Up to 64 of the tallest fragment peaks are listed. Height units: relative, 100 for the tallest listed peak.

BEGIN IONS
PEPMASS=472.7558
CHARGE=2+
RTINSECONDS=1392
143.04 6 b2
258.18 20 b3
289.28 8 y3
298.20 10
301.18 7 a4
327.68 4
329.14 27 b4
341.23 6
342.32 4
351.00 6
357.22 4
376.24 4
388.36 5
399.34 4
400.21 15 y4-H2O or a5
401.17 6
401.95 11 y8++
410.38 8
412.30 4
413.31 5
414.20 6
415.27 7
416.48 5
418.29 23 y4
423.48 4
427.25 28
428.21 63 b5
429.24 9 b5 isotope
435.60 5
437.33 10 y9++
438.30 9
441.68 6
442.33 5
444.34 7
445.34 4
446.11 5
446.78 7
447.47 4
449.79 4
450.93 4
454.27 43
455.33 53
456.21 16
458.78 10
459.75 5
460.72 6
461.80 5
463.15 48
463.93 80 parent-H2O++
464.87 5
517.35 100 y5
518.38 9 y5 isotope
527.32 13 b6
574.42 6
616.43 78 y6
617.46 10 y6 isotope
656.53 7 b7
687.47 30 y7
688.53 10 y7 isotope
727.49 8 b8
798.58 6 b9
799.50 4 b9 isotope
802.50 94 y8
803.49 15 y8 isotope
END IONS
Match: AADAVVEAAK
Confidence: secure
Mods: none
Elemental formula: C40H69N11O15
Theoretical neutral mass: 943.4975 Da
Precursor mass error: -0.4 ppm
Bond coverage: 9 of 9
Source protein: DNA polymerase III PolC-type (polC, A0A1M6CCU0)
Residues: 1520-1529
Organism: Butyrivibrio fibrisolvens
Neutral mass: 943.497 Da

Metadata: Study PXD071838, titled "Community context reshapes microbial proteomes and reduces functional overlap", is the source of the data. The proteins were cleaved with trypsin. Fragmentation type: CID. Fragments were measured at unit resolution, so match them within 0.5 m/z.